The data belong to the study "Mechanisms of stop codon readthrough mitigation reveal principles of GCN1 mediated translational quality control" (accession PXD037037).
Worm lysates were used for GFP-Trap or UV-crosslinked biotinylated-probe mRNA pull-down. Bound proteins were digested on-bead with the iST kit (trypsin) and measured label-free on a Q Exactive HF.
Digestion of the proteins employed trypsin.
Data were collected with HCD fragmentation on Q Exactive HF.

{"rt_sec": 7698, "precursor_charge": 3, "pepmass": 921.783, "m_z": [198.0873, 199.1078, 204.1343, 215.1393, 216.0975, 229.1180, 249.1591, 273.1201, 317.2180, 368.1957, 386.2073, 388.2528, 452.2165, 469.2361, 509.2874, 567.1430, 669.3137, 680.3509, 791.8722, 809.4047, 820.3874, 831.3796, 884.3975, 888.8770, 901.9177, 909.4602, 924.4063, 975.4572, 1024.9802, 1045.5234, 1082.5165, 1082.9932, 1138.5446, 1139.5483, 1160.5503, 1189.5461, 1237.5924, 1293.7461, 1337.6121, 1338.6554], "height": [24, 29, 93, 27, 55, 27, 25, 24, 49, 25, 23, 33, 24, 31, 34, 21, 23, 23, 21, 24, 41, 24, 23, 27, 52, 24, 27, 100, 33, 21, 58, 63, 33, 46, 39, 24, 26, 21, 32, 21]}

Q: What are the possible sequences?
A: LGTNTLDVFYGGEHVDHVEYEAIGK
Conf.: 99%

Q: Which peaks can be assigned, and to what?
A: 198.0873 [int(TN-H2O)]; 204.1343 [y2]; 215.1393 [int(TL)]; 216.0975 [int(TN)]; 229.1180 [int(LD)]; 273.1201 [int(GTN)]; 317.2180 [y3]; 368.1957 [b4-H2O]; 386.2073 [b4]; 388.2528 [y4]; 469.2361 [b5-H2O]; 680.3509 [y6]; 791.8722 [y14++]; 809.4047 [y7]; 820.3874 [y15++]; 901.9177 [y16++]; 975.4572 [y17++]; 1024.9802 [y18++]; 1045.5234 [y9]; 1082.5165 [y19++]; 1160.5503 [y10]; 1189.5461 [y21++]; 1237.5924 [y22-H2O++]

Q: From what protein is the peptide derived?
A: Calponin-homology (CH) domain-containing protein (fln-1, U4PBJ9, Caenorhabditis elegans), residues 1300 to 1324.